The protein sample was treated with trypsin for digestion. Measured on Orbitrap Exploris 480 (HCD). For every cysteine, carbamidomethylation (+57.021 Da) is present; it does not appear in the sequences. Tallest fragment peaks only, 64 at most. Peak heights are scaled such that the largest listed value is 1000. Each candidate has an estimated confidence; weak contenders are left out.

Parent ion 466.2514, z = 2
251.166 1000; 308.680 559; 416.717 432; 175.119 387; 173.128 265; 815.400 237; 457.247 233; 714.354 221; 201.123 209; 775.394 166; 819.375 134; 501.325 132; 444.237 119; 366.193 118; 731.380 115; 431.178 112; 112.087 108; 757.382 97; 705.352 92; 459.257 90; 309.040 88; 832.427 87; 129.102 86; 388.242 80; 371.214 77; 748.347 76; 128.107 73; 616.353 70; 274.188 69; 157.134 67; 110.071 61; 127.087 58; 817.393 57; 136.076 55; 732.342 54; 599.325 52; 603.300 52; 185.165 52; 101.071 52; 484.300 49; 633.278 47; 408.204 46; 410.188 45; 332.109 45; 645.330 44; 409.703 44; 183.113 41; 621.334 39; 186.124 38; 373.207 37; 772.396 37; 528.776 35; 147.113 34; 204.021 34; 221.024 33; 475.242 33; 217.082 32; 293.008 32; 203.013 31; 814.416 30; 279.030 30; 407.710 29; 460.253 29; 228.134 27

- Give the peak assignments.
  251.17 (y4(2+)); 308.68 (y5(2+)); 416.72 (y7(2+)); 175.12 (y1); 173.13 (a2); 815.40 (y7-NH3); 457.25 (p-H2O(2+)); 714.35 (y6-NH3); 201.12 (b2); 501.33 (y4); 366.19 (y6(2+)); 731.38 (y6); 431.18 (b4); 112.09 (immonium R-NH3); 757.38 (b7); 832.43 (y7); 388.24 (y3); 371.21 (y3-NH3); 616.35 (y5); 599.33 (y5-NH3); 484.30 (y4-NH3); 408.20 (y7-NH3(2+)); 332.11 (internal TDD); 183.11 (b2-H2O); 217.08 (internal TD); 814.42 (y7-H2O); 407.71 (y7-H2O(2+))

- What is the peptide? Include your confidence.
  VTDDIGRR
Chance of being right: 99%

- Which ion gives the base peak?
  m/z 251.166: y4(2+), the last 4 residues (IGRR), charge 2+.

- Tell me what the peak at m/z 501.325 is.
  Assignment for m/z 501.325: y4, i.e. the last 4 residues (IGRR), charge 1+.